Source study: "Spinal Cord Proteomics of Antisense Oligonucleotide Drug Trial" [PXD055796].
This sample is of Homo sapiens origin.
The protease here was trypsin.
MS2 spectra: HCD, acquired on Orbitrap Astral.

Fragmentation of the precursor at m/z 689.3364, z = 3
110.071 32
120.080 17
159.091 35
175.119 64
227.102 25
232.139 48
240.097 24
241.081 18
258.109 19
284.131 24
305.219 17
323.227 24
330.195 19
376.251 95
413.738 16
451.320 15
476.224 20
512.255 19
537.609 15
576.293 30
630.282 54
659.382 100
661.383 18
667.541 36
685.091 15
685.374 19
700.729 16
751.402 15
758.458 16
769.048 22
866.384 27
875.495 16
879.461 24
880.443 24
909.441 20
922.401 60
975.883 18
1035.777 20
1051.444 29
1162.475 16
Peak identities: 175.119 y1 +R | 476.224 y3 +WD | 922.401 y7 | 1051.444 y8 +E | 376.251 b1 +[TMTpro]-A | 659.382 b3 +PW | 758.458 b4 +V | 1162.475 y9-NH3 | 159.091 immonium W
Suggested sequence: [TMTpro]-APWVEQEGPEYWDR
P(correct): 0.99
PTMs: a TMTpro tag on the N-terminus
Formula: C89[13C]7H133N21[15N]2O28
Share of listed intensity explained: 38%
Backbone bonds with an ion: 7 of 13
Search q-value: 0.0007
Protein match: HLA class I histocompatibility antigen, C alpha chain (HLA-C, P10321)
Protein's organism: Homo sapiens
Measured neutral mass: 2064.987 Da
Residues the ladder does not order: P2-W3, E5-Q6, G8-Y11, W12-D13